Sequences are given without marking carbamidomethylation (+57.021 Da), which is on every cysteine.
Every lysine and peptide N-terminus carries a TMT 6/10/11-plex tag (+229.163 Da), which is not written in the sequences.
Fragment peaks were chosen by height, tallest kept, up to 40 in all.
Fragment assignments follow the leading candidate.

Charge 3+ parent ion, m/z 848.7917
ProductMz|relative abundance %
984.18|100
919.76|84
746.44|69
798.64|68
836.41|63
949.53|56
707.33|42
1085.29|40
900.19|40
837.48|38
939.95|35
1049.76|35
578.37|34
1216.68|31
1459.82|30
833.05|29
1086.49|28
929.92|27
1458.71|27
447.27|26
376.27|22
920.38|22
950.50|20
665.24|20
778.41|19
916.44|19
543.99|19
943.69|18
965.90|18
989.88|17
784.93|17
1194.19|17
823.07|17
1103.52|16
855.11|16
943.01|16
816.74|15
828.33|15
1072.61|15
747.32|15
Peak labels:
* 984.18 = b15++
* 919.76 = b14++
* 746.44 = b5
* 798.64 = b12++
* 836.41 = y5
* 949.53 = y6
* 707.33 = y4
* 1085.29 = b17++
* 900.19 = y13++
* 837.48 = y5 13C
* 1049.76 = b16++
* 578.37 = y3
* 1216.68 = b9
* 1459.82 = b11 13C
* 1458.71 = b11
* 447.27 = y2
* 376.27 = y1
* 950.50 = y6 13C
* 665.24 = b10++ or y9++
* 543.99 = y7++
* 1103.52 = b8
* 855.11 = b13++
* 747.32 = b5 13C
Candidate: LGMTNPPYILEHLEEMAK
Probability correct: 0.99
Lower-ranked matches: none in contention
Modified residues: only the fixed ones
Monoisotopic mass: 2543.3533 Da
Protein: Threonylcarbamoyladenosine tRNA methylthiotransferase (CDKAL1, Q5VV42)
Protein's organism: Homo sapiens
Order taken from the database: L1-N5, P6-Y8, L10-E11

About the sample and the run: Organism of origin: Homo sapiens. Sample conditions: fraction: 17. Cleavage enzyme: trypsin. Acquisition: CID on Orbitrap Fusion Lumos. MS2 resolution: low (0.5 m/z tolerance).